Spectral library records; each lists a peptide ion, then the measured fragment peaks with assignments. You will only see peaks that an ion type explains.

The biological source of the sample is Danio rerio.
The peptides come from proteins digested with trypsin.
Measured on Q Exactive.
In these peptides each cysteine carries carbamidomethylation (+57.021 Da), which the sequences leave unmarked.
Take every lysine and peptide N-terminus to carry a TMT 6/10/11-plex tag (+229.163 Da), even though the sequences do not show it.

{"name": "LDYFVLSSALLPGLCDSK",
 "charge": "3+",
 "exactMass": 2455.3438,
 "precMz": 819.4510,
 "ions": [[120.081, 12, "F immonium"], [155.082, 11, "internal PG"], [230.170, 27, "tag ion"], [376.276, 12, "y1"], [458.282, 28, "b2"], [463.308, 46, "y2"], [621.345, 46, "b3"], [738.367, 13, "y4"], [768.411, 80, "b4"], [867.484, 100, "b5"], [908.470, 10, "y6"], [1005.524, 63, "y7"], [1067.604, 8, "b7"]]}
Confidence: secure, 99%

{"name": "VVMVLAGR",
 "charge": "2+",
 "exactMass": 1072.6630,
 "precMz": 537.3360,
 "ions": [[104.053, 4, "M immonium"], [112.087, 7, "R-NH3 immonium"], [158.093, 15, "y1-NH3"], [175.119, 25, "y1"], [215.114, 7, "y2-NH3"], [230.170, 100, "tag ion"], [286.151, 8, "y3-NH3"], [301.244, 10, "a1"], [303.178, 4, "y3"], [329.239, 18, "b1"], [330.185, 9, "internal VMV"], [344.200, 3, "internal MVL"], [399.235, 3, "y4-NH3"], [416.262, 6, "y4"], [428.307, 25, "b2"], [559.348, 37, "b3"], [630.422, 4, "a4"], [646.367, 7, "y6"], [658.416, 29, "b4"], [745.439, 16, "y7"], [771.500, 6, "b5"]]}
Confidence: secure, 99%

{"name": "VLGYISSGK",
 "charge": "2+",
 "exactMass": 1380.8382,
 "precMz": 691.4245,
 "ions": [[136.076, 11, "Y immonium"], [230.170, 100, "tag ion"], [301.245, 12, "a1"], [329.239, 28, "b1"], [433.299, 9, "y2"], [442.322, 7, "b2"], [499.345, 9, "b3"], [607.360, 19, "y4"], [634.412, 9, "a4"], [662.410, 9, "b4"]]}
Confidence: secure, 99%